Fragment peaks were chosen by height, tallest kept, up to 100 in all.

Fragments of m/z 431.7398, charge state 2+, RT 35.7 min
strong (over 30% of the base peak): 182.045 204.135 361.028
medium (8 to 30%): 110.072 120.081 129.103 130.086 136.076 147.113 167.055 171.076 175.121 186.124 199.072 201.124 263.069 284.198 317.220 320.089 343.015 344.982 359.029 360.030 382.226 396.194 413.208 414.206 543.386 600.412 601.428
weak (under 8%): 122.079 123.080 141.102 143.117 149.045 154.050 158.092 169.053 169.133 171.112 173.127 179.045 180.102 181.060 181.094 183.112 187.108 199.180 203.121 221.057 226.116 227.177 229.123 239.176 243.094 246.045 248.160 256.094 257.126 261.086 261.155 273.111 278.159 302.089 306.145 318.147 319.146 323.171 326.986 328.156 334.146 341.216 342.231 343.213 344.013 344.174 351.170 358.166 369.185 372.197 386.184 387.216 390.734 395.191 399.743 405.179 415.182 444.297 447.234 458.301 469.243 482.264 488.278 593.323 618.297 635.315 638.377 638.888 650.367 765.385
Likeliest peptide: DM(+15.99)GLLIGK (prob. 98%)
Mods: oxidation on M2
Elemental formula: C37H67N9O12S
Theoretical neutral mass: 861.4630 Da
Mass error: +2.4 ppm
Share of listed intensity explained: 27%
Residues the ladder does not order: D1-M2
Labelled peaks:
- 129.103: y1-H2O
- 130.086: y1-NH3
- 147.113: y1
- 186.124: y2-H2O
- 187.108: y2-NH3
- 199.072: b2-CH4SO
- 204.135: y2
- 256.094: b3-CH4SO
- 263.069: b2
- 317.220: y3
- 320.089: b3
- 399.743: prec-CH4SO^2+
- 482.264: b5-CH4SO
- 543.386: y5
- 600.412: y6

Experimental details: Sample conditions: organism: Paraescarpia echinospica with endosymbiont; material: trophosome; setting: deep-sea cold seep. enzyme=trypsin. Acquisition instrument: LTQ Orbitrap.